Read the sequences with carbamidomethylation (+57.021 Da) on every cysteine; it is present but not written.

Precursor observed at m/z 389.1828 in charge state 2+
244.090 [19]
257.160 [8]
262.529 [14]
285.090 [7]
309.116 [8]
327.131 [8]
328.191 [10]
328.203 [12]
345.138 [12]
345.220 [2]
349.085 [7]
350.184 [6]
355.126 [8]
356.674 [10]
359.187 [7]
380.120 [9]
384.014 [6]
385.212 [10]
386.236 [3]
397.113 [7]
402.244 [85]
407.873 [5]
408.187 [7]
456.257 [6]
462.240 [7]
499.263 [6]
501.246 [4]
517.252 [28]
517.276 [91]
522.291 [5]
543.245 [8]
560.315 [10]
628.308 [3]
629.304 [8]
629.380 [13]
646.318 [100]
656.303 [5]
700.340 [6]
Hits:
* MEDGAVR	99%
Modifications: none
Explained intensity: 59%
Protein: Large ribosomal subunit protein uL6 (rplF, Q57CS3)
Neutral mass: 776.351 Da
Peak annotations: 244.090 -> int. DGA | 257.160 -> y2-NH3+ | 328.203 -> y3-NH3+ | 345.220 -> y3+ | 385.212 -> y4-NH3+ | 402.244 -> y4+ | 499.263 -> y5-H2O+ | 517.276 -> y5+ | 628.308 -> y6-H2O+ | 646.318 -> y6+

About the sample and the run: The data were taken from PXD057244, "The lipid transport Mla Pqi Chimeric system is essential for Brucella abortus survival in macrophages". Sample species: Brucella abortus. Experimental condition: material: cell lysate; extract: Strep-tag affinity pull-down of MpcA (MagStrep XT beads). Protease used: trypsin. Analysis was carried out on timsTOF Pro.